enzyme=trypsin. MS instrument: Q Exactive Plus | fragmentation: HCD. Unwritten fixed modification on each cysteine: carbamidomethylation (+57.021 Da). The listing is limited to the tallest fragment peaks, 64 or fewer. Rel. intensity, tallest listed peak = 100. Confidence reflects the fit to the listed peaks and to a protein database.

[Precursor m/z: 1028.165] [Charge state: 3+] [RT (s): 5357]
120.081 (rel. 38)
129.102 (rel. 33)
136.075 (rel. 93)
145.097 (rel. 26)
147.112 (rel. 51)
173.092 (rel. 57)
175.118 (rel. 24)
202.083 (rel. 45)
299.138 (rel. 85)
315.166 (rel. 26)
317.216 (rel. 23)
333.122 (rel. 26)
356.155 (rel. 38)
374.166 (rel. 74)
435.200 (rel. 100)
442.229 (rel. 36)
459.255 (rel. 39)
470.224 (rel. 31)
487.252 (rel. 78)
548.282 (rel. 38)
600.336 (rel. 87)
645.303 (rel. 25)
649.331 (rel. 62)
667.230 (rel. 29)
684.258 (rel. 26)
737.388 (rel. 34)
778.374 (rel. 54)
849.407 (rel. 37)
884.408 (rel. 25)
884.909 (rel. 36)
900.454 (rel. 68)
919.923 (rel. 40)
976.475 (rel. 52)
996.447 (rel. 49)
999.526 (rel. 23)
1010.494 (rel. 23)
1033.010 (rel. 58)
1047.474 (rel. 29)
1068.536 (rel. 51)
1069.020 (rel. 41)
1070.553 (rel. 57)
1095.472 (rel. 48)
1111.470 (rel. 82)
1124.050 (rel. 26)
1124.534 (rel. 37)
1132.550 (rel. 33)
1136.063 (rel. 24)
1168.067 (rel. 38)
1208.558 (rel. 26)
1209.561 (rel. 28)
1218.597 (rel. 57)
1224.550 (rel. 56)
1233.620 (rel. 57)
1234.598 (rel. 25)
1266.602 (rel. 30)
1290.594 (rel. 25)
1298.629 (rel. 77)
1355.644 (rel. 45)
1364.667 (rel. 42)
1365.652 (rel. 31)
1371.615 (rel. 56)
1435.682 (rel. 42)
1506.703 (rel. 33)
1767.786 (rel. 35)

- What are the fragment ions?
  129.102 = y1-H2O, 136.075 = imm Y, 145.097 = a2, 147.112 = y1, 173.092 = b2, 202.083 = SN internal, 315.166 = SNI internal, 317.216 = y3, 333.122 = CTA internal, 356.155 = b4-H2O, 374.166 = b4, 459.255 = a5, 470.224 = b5-NH3, 487.252 = b5, 600.336 = y6, 737.388 = y7, 884.408 = y16^2+, 884.909 = y16^2+ 13C, 900.454 = y8, 919.923 = y17^2+, 976.475 = y18^2+, 999.526 = y9, 1033.010 = y19^2+, 1068.536 = y20^2+, 1070.553 = y10, 1124.050 = y21-NH3^2+, 1132.550 = y21^2+, 1168.067 = y22^2+, 1218.597 = y23^2+, 1233.620 = y11, 1298.629 = y24^2+, 1364.667 = y12, 1435.682 = y13, 1767.786 = y16

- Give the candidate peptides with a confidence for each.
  {"ATSNICTAQALLANM[+15.9949]AAMYAVYHGPEGLK": "high, 95%"}

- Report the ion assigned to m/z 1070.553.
  The identity of the m/z 1070.553 peak is y10: the last 10 residues (AVYHGPEGLK), charge 1+.

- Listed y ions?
  y1, y3, y6, y7, y8, y9, y10, y11, y12, y13, y16, y17, y18, y19, y20, y21, y22, y23 and y24.

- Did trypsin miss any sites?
  There are none.

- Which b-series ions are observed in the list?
  b2, b4 and b5.